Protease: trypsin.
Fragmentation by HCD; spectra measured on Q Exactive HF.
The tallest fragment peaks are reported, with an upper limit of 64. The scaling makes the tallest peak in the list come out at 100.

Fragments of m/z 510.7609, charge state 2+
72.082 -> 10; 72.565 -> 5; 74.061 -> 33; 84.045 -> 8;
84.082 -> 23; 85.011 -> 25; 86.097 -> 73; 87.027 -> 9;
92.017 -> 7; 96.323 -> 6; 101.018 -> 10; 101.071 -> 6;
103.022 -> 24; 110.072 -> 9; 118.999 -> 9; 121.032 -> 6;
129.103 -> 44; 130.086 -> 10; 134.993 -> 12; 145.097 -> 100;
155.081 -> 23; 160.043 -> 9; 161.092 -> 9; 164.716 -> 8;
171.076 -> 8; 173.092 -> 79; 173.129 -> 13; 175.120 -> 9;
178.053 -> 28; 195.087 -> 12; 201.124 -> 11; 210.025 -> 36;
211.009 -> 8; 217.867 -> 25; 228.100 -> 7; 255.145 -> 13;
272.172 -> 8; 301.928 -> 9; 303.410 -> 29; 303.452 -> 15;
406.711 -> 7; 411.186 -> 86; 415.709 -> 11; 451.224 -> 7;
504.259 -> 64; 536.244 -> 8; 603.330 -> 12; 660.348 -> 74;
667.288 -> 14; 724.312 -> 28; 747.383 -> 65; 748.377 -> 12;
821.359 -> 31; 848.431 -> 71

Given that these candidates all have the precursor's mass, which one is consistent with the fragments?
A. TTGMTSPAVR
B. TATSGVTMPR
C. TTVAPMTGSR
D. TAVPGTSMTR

B

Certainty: very high
Annotated peaks: 175.120: y1, 272.172: y2, 504.259: y4, 603.330: y5, 660.348: y6, 747.383: y7, 848.431: y8, 173.092: b2, 255.145: y2-NH3, 415.709: y8-H2O^2+, 155.081: b2-H2O, 74.061: a1, 145.097: a2, 173.129: int. VT-CO, 201.124: int. VT, 72.082: imm V